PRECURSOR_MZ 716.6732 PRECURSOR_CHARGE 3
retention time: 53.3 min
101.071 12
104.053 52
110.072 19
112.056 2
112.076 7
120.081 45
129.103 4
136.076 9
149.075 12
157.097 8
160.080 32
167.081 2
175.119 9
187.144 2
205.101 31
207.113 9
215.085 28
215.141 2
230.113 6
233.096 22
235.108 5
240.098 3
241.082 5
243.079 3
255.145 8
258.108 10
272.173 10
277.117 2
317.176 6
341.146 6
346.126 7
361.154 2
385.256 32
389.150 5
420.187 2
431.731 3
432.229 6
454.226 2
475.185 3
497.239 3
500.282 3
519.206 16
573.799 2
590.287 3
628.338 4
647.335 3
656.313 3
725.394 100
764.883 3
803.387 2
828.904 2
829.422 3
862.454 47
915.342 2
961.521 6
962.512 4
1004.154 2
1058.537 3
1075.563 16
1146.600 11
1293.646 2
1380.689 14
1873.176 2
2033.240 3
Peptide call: MTMQEFSFANVHPQDLPR (prob. 0.99)
Chemical formula: C94H142N26O28S2; Bonds covered: 14 of 17; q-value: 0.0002
Peak identities:
101.071 12 imm(Q)
104.053 52 imm(M)
110.072 19 imm(H)
112.056 2 ?
112.076 7 ?
120.081 45 imm(F)
129.103 4 ?
136.076 9 ?
149.075 12 ?
157.097 8 ?
160.080 32 ?
167.081 2 ?
175.119 9 y(1)
187.144 2 ?
205.101 31 a(2)
207.113 9 internal FS-CO
215.085 28 b(2)-H2O
215.141 2 ?
230.113 6 internal QE-CO
233.096 22 b(2)
235.108 5 internal FS
240.098 3 internal QE-H2O
241.082 5 ?
243.079 3 ?
255.145 8 y(2)-NH3
258.108 10 internal QE
272.173 10 y(2)
277.117 2 internal EF
317.176 6 ?
341.146 6 internal PQD
346.126 7 b(3)-H2O
361.154 2 internal TMQ
385.256 32 y(3)
389.150 5 internal MQE
420.187 2 internal SFAN
431.731 3 y(7)++
432.229 6 ?
454.226 2 internal PQDL
475.185 3 ?
497.239 3 ?
500.282 3 y(4)
519.206 16 ?
573.799 2 y(10)++
590.287 3 ?
628.338 4 y(5)
647.335 3 y(11)++
656.313 3 ?
725.394 100 y(6)
764.883 3 ?
803.387 2 ?
828.904 2 y(14)++
829.422 3 ?
862.454 47 y(7)
915.342 2 ?
961.521 6 y(8)
962.512 4 ?
1004.154 2 ?
1058.537 3 y(9)-NH3
1075.563 16 y(9)
1146.600 11 y(10)
1293.646 2 ?
1380.689 14 y(12)
1873.176 2 ?
2033.240 3 ?

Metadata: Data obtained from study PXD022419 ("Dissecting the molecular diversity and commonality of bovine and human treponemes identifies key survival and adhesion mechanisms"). Sample conditions: organism: Treponema pedis; material: cell pellet. Digestion of the proteins employed trypsin. Tandem mass spectra were obtained on Q Exactive.